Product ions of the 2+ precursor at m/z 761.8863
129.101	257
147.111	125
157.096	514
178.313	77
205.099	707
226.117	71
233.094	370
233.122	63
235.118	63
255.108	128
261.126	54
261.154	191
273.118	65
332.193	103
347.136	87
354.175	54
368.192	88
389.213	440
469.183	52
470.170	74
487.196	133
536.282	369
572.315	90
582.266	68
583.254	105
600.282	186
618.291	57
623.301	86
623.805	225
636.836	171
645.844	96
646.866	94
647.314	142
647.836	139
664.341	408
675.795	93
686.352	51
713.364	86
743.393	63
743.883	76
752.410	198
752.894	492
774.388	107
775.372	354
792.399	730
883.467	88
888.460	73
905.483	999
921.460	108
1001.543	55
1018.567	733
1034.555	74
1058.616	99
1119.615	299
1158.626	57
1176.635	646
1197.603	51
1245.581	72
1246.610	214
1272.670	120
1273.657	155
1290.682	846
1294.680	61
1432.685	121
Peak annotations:
y1-H2O: 129.101
y1: 147.111
a2: 205.099
b2: 233.094
internal NGT-H2O: 255.108
y2: 261.154
internal NGT: 273.118
y3: 332.193
b3: 347.136
y4: 389.213
b5-H2O: 487.196
y5: 536.282
b6-H2O: 600.282
b6: 618.291
y12-H2O 2+: 636.836
y12 2+: 645.844
y6-NH3: 647.314
y6: 664.341
b7-H2O: 713.364
y7-NH3: 775.372
y7: 792.399
y8-NH3: 888.460
y8: 905.483
y9-NH3: 1001.543
y9: 1018.567
y10: 1119.615
y11-H2O: 1158.626
y11: 1176.635
b12-NH3: 1245.581
y12-H2O: 1272.670
y12-NH3: 1273.657
y12: 1290.682
Matches:
1) TMNGTLLQQFGANK	almost certain
Bonds covered: 12 of 13
Precursor neutral mass: 1521.758 Da

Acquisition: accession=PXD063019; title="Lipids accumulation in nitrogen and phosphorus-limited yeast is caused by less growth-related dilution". The study covers Yarrowia lipolytica and Rhodotorula toruloides. The sample: strain: IFO0880; material: cells; method: label-free data-dependent acquisition, Orbitrap Fusion Lumos. The protease used was trypsin. These are HCD spectra.